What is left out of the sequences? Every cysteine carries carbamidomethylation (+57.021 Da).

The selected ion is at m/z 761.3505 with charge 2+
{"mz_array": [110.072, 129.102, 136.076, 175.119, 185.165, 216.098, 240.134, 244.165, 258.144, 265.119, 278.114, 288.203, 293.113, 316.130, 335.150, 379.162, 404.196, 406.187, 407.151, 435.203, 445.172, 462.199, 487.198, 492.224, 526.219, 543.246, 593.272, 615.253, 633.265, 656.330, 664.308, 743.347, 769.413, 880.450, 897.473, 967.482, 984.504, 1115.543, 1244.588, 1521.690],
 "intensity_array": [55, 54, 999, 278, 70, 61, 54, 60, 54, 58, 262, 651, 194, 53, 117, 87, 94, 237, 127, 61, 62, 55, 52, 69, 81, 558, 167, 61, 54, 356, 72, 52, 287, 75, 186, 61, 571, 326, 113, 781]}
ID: GGYEMSQLIHACR
Assignment confidence: 0.99
Close rivals: nothing close
Modifications: only the fixed ones | Elemental formula: C63H100N20O20S2 | Intensity explained: 77% | Cleavages seen: 10 of 12 | Observed mass: 1520.686 Da | Order taken from the database: G1-Y3
Identified fragments:
m/z 110.072: immonium H
m/z 136.076: immonium Y
m/z 175.119: y1
m/z 216.098: int(SQ)
m/z 265.119: int(YE-CO)
m/z 278.114: b3
m/z 293.113: int(YE)
m/z 335.150: y2
m/z 379.162: a4
m/z 406.187: y3
m/z 407.151: b4
m/z 526.219: y4-NH3
m/z 543.246: y4
m/z 656.330: y5
m/z 769.413: y6
m/z 880.450: y7-NH3
m/z 897.473: y7
m/z 967.482: y8-NH3
m/z 984.504: y8
m/z 1115.543: y9
m/z 1244.588: y10
m/z 1521.690: precursor

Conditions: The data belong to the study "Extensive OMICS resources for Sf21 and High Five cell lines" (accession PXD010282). Species listed for the study: Spodoptera frugiperda and Trichoplusia ni. The sample: strain: Sf21; material: cells; extract: tryptic peptides, high pH reversed-phase prefractionated; method: MaxQuant Andromeda peak list, HCD FTMS. The digestion used trypsin. Note that fragments of known charge are reported as if singly charged.